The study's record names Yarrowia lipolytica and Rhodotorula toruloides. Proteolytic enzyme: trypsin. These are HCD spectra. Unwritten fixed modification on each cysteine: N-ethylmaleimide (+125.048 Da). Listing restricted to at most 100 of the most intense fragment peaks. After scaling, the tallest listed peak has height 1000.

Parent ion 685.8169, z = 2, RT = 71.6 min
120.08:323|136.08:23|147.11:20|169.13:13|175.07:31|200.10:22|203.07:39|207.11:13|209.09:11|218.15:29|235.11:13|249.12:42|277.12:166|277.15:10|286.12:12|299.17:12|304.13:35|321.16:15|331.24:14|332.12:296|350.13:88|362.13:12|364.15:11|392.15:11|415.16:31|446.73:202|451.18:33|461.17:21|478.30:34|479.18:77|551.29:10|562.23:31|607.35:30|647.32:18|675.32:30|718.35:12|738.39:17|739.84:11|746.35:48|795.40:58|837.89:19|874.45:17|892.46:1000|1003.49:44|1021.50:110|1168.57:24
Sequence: DSFEPGMEFLAK
Confidence: almost certain, 99%
Cleavages seen: 10 of 11; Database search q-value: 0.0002; Precursor neutral mass: 1369.619 Da; Order not shown by the fragments: D1-S2
Ions assigned: imm. F at 120.08 | y1 at 147.11 | a2 at 175.07 | b2 at 203.07 | internal SF-CO at 207.11 | y2 at 218.15 | internal SF at 235.11 | internal FE-CO at 249.12 | internal FE at 277.12 | internal PGM at 286.12 | y3 at 331.24 | b3-H2O at 332.12 | b3 at 350.13 | internal SFE at 364.15 | internal EPGM at 415.16 | y8 2+ at 446.73 | a4 at 451.18 | b4-H2O at 461.17 | y4 at 478.30 | b4 at 479.18 | internal PGMEF at 562.23 | y5 at 607.35 | internal PGMEFL at 675.32 | y6 at 738.39 | y7 at 795.40 | y8-H2O at 874.45 | y8 at 892.46 | y9-H2O at 1003.49 | y9 at 1021.50 | y10 at 1168.57